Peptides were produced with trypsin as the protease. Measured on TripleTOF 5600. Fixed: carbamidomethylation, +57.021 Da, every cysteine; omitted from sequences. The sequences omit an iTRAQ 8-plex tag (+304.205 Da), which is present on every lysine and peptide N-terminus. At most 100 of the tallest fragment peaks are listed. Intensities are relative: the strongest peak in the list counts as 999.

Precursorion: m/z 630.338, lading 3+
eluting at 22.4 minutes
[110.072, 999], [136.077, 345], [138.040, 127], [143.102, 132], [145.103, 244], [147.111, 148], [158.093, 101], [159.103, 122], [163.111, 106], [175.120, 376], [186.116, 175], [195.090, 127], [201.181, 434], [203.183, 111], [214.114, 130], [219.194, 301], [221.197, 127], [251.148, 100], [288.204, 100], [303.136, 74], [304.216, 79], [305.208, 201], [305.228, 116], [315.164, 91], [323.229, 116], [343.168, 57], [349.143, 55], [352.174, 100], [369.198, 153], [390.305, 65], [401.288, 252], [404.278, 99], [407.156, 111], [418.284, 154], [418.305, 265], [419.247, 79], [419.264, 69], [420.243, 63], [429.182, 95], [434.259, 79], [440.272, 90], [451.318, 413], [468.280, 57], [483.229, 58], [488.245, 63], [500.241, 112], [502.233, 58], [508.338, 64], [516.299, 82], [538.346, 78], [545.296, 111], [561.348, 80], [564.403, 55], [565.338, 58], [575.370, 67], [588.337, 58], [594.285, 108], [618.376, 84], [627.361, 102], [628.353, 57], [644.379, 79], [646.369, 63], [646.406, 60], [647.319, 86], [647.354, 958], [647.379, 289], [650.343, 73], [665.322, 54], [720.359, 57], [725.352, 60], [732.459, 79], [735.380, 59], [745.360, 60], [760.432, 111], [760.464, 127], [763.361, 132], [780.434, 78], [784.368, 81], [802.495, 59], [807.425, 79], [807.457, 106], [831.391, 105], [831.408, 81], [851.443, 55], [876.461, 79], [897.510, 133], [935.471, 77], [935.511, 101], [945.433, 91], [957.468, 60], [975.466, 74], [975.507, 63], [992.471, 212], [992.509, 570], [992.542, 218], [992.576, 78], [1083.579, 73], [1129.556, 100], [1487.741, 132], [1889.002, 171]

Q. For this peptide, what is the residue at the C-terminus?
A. Arginine, i.e. R.

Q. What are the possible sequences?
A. IGGDIHGQYQDLLR
Estimated confidence: very strong

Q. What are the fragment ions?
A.
imm. H	110.07
b4	647.35
y8	992.51
y1	175.12
imm. Y	136.08
y3	401.29
b6	897.51
b5	760.46
internal-YQD	407.16
y7	935.51
y1-NH3	158.09
y2	288.20
y9	1129.56
a5	732.46
y6	807.43
y5	644.38
a1	390.31
y8-NH3	975.51
y8-NH3^2	488.25

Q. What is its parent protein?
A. Serine/threonine-protein phosphatase (Ahy_B06g081005, A0A444YJY2), residues 89 to 102; number of other genes with the same peptide: 1.

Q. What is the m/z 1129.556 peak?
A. m/z 1129.556 is y9: the last 9 residues (HGQYQDLLR), charge 1+.

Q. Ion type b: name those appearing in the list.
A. b4, b5 and b6.

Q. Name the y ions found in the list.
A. y1, y2, y3, y5, y6, y7, y8 and y9.